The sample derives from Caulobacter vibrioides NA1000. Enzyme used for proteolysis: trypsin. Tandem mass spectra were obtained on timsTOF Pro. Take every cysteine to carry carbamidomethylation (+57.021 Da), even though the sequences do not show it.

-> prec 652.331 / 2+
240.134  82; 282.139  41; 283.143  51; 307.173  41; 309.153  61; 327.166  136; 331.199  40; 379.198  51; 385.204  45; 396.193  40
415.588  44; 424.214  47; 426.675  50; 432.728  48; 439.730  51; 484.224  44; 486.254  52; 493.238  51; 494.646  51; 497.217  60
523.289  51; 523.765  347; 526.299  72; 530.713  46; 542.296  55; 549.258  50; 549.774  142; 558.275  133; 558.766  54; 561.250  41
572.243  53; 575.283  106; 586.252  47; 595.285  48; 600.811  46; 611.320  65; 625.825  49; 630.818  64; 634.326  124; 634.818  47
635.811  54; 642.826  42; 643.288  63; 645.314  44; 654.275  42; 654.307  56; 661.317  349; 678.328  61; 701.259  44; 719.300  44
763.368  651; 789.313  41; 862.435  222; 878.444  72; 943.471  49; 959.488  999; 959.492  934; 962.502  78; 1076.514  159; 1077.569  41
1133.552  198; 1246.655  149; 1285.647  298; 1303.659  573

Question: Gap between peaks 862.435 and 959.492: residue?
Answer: The spacing of 97.057 matches proline (P), whose residue mass is 97.053.

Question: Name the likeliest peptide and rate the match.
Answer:
#1 GLSSPVTSQTGNR	99%

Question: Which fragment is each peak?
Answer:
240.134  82 b3-H2O; 282.139  41 unassigned; 283.143  51 unassigned; 307.173  41 unassigned; 309.153  61 unassigned; 327.166  136 b4-H2O; 331.199  40 unassigned; 379.198  51 unassigned; 385.204  45 unassigned; 396.193  40 unassigned
415.588  44 unassigned; 424.214  47 b5-H2O; 426.675  50 unassigned; 432.728  48 unassigned; 439.730  51 unassigned; 484.224  44 unassigned; 486.254  52 unassigned; 493.238  51 unassigned; 494.646  51 unassigned; 497.217  60 unassigned
523.289  51 b6-H2O; 523.765  347 y10++; 526.299  72 unassigned; 530.713  46 unassigned; 542.296  55 unassigned; 549.258  50 unassigned; 549.774  142 unassigned; 558.275  133 y11-H2O++; 558.766  54 y11-NH3++; 561.250  41 unassigned
572.243  53 unassigned; 575.283  106 y5; 586.252  47 unassigned; 595.285  48 unassigned; 600.811  46 unassigned; 611.320  65 unassigned; 625.825  49 unassigned; 630.818  64 unassigned; 634.326  124 unassigned; 634.818  47 unassigned
635.811  54 unassigned; 642.826  42 unassigned; 643.288  63 unassigned; 645.314  44 unassigned; 654.275  42 unassigned; 654.307  56 unassigned; 661.317  349 unassigned; 678.328  61 unassigned; 701.259  44 unassigned; 719.300  44 unassigned
763.368  651 y7; 789.313  41 unassigned; 862.435  222 y8; 878.444  72 unassigned; 943.471  49 unassigned; 959.488  999 unassigned; 959.492  934 y9; 962.502  78 unassigned; 1076.514  159 unassigned; 1077.569  41 unassigned
1133.552  198 y11; 1246.655  149 unassigned; 1285.647  298 unassigned; 1303.659  573 p

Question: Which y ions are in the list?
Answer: y5, y7, y8, y9, y10 and y11.

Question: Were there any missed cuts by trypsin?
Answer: The peptide contains none.